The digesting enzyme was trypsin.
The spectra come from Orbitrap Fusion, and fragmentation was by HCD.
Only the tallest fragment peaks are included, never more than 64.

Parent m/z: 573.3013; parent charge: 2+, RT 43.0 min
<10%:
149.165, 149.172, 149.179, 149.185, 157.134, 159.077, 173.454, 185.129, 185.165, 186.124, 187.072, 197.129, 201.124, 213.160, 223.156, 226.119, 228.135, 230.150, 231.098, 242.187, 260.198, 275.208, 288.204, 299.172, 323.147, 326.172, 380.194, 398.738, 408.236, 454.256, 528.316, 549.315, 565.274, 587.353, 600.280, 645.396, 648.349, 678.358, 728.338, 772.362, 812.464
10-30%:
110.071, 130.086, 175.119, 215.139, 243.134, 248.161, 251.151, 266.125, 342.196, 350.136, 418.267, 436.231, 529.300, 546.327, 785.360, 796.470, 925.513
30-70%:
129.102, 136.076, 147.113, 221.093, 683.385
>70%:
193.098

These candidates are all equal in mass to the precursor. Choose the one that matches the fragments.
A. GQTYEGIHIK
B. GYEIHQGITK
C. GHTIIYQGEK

B fits best. Matched b and y fragment ions: 2 for A, 14 for B and 1 for C.

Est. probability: 0.99
Fragment annotation: 110.071 -> imm H; 129.102 -> y1-H2O; 130.086 -> y1-NH3; 136.076 -> imm Y; 147.113 -> y1; 193.098 -> a2; 197.129 -> internal IT-H2O; 215.139 -> internal IT; 221.093 -> b2; 223.156 -> internal IH-CO; 230.150 -> y2-H2O; 243.134 -> internal EI; 248.161 -> y2; 251.151 -> internal IH; 266.125 -> internal HQ; 299.172 -> internal QGI; 323.147 -> internal HQG; 342.196 -> y6++; 350.136 -> b3; 380.194 -> internal EIH; 398.738 -> y7++; 418.267 -> y4; 436.231 -> internal IHQG; 454.256 -> y8-H2O++; 528.316 -> y5-H2O; 529.300 -> y5-NH3; 546.327 -> y5; 600.280 -> b5; 683.385 -> y6; 728.338 -> b6; 785.360 -> b7; 796.470 -> y7; 925.513 -> y8